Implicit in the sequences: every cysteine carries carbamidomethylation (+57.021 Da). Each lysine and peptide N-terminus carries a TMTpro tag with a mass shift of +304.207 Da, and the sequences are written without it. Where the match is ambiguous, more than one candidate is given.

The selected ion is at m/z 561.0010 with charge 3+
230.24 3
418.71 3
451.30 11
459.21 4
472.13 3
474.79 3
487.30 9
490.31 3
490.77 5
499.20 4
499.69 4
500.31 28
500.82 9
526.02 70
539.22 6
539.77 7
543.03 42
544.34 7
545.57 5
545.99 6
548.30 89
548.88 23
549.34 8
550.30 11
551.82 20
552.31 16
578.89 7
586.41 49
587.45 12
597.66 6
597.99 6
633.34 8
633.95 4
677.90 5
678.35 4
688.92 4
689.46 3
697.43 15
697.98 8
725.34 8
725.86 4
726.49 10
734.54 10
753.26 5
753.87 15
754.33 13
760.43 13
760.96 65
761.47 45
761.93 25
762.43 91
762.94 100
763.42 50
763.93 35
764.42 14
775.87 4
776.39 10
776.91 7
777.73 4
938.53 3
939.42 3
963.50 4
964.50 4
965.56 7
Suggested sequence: GGEKDVAQIR 99%
Modifications: only the fixed ones; Theoretical neutral mass: 1679.9816 Da; Cleavages seen: 5 of 9; Residues whose order the peaks leave open: G1-D5
Ions assigned: y4 (487.30), y5 (586.41), b6++ (597.99), b7++ (633.34), b8++ (697.43), b9++ (753.87), b3 or b5++ (548.30), y5 M+1 (587.45)

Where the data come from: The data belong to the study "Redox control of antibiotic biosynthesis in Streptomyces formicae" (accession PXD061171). The specimen is from Streptomyces formicae. The sample: material: whole-cell biomass; medium: SFM agar; time: 5 days growth. The digest was prepared with trypsin. For these measurements the instrument was Orbitrap Eclipse and fragmentation was done by CID. Fragment m/z values are accurate only to about 0.5.